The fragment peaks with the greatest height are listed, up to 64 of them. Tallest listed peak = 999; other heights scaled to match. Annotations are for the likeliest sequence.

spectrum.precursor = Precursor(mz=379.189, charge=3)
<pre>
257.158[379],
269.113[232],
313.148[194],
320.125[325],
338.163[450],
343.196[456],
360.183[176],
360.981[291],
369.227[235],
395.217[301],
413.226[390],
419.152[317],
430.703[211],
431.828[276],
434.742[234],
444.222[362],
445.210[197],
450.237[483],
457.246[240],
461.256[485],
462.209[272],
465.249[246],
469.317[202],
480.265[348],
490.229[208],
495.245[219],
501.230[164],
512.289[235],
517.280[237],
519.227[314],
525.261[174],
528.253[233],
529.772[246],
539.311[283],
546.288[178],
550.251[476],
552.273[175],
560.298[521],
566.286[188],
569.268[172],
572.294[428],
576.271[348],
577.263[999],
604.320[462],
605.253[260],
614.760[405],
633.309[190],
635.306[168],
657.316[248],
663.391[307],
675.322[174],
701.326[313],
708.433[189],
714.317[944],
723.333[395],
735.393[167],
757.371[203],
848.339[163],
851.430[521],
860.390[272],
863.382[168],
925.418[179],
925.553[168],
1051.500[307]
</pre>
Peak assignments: 576.271: y(5); 723.333: y(6) +F; 851.430: y(7) +K; 413.226: b(3) +FHK; 560.298: b(4) +F; 675.322: b(5) +D; 338.163: b(5)^2; 395.217: b(3)-18; 657.316: b(5)-18
Peptide call: FHKFDADQK 90%
Modified residues: none
Chemical formula: C52H74N14O15
Calculated monoisotopic mass: 1134.5458 Da
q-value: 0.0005
Source protein: Glycerol-3-phosphate dehydrogenase, mitochondrial (GPD2, P43304)
Residues: 632-640
Species: Homo sapiens
Neutral mass: 1134.545 Da
Residues the ladder does not order: F1-H2, A6-K9

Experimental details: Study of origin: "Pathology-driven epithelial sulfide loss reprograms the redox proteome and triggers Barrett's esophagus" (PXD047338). The sample analysed here came from Homo sapiens. Experimental condition: material: esophageal biopsy. Cleaved with trypsin. MS/MS acquired on timsTOF Pro 2.